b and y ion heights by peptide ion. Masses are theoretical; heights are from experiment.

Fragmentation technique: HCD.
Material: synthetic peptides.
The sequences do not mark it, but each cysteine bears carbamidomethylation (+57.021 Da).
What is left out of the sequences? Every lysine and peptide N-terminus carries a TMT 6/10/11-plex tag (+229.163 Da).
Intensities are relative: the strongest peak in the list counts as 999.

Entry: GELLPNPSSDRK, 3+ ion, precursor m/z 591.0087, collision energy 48
266.692 110 y2^2
287.192 120 b1
376.276 250 y1
416.234 999 b2
459.764 40 y6^2
516.785 20 y7^2
529.318 789 b3
532.377 80 y2
565.312 60 y8^2
642.402 350 b4
647.404 10 y3
734.436 20 y4
739.455 10 b5
853.498 50 b6
918.521 50 y6
1032.564 20 y7
1129.616 70 y8

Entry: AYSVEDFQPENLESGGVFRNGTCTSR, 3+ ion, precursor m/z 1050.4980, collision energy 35
175.119 250 y1
262.151 60 y2
301.207 430 b1
363.199 40 y3
464.271 250 b2
476.225 20 y8^2
523.229 30 y4
551.303 340 b3
599.293 10 y10^2
624.277 20 y5
627.804 20 y11^2
650.371 250 b4
656.315 40 y12^2
681.298 110 y6
699.831 300 y13^2
764.352 30 y14^2
779.414 230 b5
795.341 120 y7
820.894 40 y15^2
877.916 200 y16^2
894.441 999 b6
990.963 270 y18^2
1041.509 290 b7
1054.993 60 y19^2
1098.511 20 y9
1128.527 579 y20^2
1169.568 500 b8
1186.040 110 y21^2
1250.562 100 y22^2
1300.096 40 y23^2
1343.612 100 y24^2
1395.663 50 b10
1398.654 30 y13
1425.143 80 y25^2
1488.188 90 b25^2
1509.706 30 b11
1751.833 20 b13

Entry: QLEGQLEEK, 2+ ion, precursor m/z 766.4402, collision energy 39
358.229 999 b1
376.276 440 y1
471.313 320 b2
505.318 320 y2
600.355 340 b3
634.361 240 y3
657.377 130 b4
747.445 160 y4
785.435 270 b5
875.504 40 y5
898.520 100 b6
932.525 180 y6
1027.562 100 b7
1061.568 80 y7
1156.605 50 b8
1174.652 110 y8

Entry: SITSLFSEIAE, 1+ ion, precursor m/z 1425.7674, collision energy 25
317.202 50 b1
430.286 150 b2
531.334 150 b3
618.366 160 b4
731.450 539 b5
878.518 589 b6
965.551 270 b7
1094.593 799 b8
1207.677 999 b9
1278.714 589 b10

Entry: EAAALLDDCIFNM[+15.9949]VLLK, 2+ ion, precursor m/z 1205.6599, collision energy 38
359.213 500 b1
376.276 839 y1
430.250 500 b2
489.360 509 y2
501.287 739 b3
572.324 999 b4
602.444 430 y3
685.408 689 b5
701.512 150 y4
798.492 250 b6
848.548 20 y5
913.519 260 b7
962.591 20 y6
1028.546 230 b8
1109.659 20 y7
1188.577 160 b9
1301.661 100 b10
1382.774 10 y9
1448.729 40 b11
1562.772 30 b12

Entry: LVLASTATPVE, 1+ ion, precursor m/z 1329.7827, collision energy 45
247.129 20 y2
343.254 999 b1
344.182 10 y3
442.323 599 b2
555.407 250 b3
626.444 110 b4
713.476 50 b5

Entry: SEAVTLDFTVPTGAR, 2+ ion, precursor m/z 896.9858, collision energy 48
175.119 529 y1
246.156 60 y2
303.178 110 y3
317.202 410 b1
404.225 40 y4
446.245 999 b2
501.278 280 y5
517.282 799 b3
600.346 80 y6
616.350 410 b4
717.398 260 b5
830.482 90 b6
848.462 320 y8
945.509 340 b7
1177.621 50 y11

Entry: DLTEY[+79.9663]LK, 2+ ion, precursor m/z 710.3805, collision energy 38
345.197 999 b1
376.276 639 y1
458.281 390 b2
489.360 200 y2
559.329 270 b3
688.371 420 b4
732.389 190 y3
861.432 70 y4
931.401 160 b5
962.480 210 y5
1044.485 120 b6
1075.564 170 y6